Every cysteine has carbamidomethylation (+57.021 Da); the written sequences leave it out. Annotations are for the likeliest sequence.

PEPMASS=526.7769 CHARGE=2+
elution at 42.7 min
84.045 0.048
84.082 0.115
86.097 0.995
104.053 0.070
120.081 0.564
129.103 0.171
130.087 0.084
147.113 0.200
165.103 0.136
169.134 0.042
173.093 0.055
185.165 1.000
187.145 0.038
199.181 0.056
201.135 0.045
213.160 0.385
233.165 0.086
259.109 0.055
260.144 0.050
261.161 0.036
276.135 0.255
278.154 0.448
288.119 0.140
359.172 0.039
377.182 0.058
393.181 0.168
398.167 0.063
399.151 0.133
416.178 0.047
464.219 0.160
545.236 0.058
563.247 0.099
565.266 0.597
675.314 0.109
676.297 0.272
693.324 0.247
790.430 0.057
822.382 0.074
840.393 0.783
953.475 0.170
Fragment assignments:
147.113,y1 +K
278.154,y2 +M
393.181,y3 +D
464.219,y4 +A
565.266,y5 +T
693.324,y6 +Q
840.393,y7 +F
953.475,y8 +L
213.160,b2 +VL
129.103,y1-H2O
130.087,y1-NH3
260.144,y2-H2O
675.314,y6-H2O
676.297,y6-NH3
822.382,y7-H2O
185.165,a2
173.093,internal-TA
233.165,internal-LF-CO
261.161,internal-LF
276.135,internal-FQ
288.119,internal-TAD
359.172,internal-FQT-H2O
377.182,internal-FQT
416.178,internal-QTAD
84.045,Imm-Q-NH3
84.082,Imm-K-NH3
86.097,Imm-L/I
104.053,Imm-M
120.081,Imm-F
Peptide call: VLFQTADMK (0.99)
Error: +1.9 ppm
Backbone bonds with an ion: 8 of 8
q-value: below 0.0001
Protein: Thioredoxin family protein (FUT82_06380, A0A0B7GQA7)
Residues the ladder does not order: none

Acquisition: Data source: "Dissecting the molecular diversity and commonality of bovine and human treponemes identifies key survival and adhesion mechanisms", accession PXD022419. The sample: organism: Treponema phagedenis; material: cell pellet. The digest was prepared with trypsin. The spectra were recorded on Q Exactive.